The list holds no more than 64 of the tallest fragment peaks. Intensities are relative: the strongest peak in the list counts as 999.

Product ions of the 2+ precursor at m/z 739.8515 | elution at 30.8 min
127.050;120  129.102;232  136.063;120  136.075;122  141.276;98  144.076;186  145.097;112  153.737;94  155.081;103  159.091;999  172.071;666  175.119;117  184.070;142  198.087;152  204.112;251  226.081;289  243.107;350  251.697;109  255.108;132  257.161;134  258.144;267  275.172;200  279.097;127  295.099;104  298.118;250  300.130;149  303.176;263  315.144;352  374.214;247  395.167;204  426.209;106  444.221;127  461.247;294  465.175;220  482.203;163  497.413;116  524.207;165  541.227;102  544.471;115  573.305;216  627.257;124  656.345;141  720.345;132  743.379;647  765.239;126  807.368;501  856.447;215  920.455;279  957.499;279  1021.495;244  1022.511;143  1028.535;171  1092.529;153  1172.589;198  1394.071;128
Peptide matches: {"NGAGSATLSM(ox)AQAGAR": "99%"}
Mods: oxidation on M10 | Formula: C57H99N21O23S | Calculated mass: 1477.6943 Da | Error: -4.0 ppm | Intensity explained: 41% | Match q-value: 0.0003 | Stretches of unproven order: N1-G2, A11-Q12, G14-A15
Peak identities: 175.119 y(1), 303.176 y(3), 374.214 y(4), 573.305 y(6), 720.345 y(7), 807.368 y(8), 920.455 y(9), 1021.495 y(10), 1092.529 y(11), 172.071 b(2), 243.107 b(3), 300.130 b(4), 656.345 y(7)-CH4SO, 743.379 y(8)-CH4SO, 1172.589 y(13)-CH4SO, 226.081 b(3)-NH3, 541.227 b(7)-H2O, 144.076 a(2)

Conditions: Sample source (organism): Saccharomycopsis capsularis. Sample conditions: strain: CBS7262; material: cells; time: vegetative growth, 3 days; medium: YPD agar. Protease used: trypsin. Acquisition: HCD on Q Exactive.